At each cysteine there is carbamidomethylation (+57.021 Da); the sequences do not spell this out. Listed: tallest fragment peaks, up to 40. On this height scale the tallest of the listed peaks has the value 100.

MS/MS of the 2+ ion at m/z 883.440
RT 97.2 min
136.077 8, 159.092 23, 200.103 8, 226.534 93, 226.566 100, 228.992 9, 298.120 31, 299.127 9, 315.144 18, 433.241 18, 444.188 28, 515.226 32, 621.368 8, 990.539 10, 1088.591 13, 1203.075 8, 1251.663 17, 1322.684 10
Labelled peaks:
433.241 y4
1088.591 y10
1251.663 y11 +Y
1322.684 y12 +A
444.188 b3 +(+42.01)-SWQ
515.226 b4 +A
298.120 b2-H2O
200.103 int QA
315.144 int WQ
136.077 imm. Y
159.092 imm. W
Call: (+42.01)-SWQAYVDTNLIGTQK (0.90)
Modified residues: acetylation on the N-terminus; Chemical formula: C79H120N20O26; Calculated monoisotopic mass: 1764.8683 Da; Source protein: Profilin (FOMPIDRAFT_1021623, S8G3B7); Stretches of unproven order: S1-Q3, V6-I11, G12-K15

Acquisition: The sample derives from Fomitopsis pinicola. Proteolysis: trypsin. Instrument used: Orbitrap Exploris 480.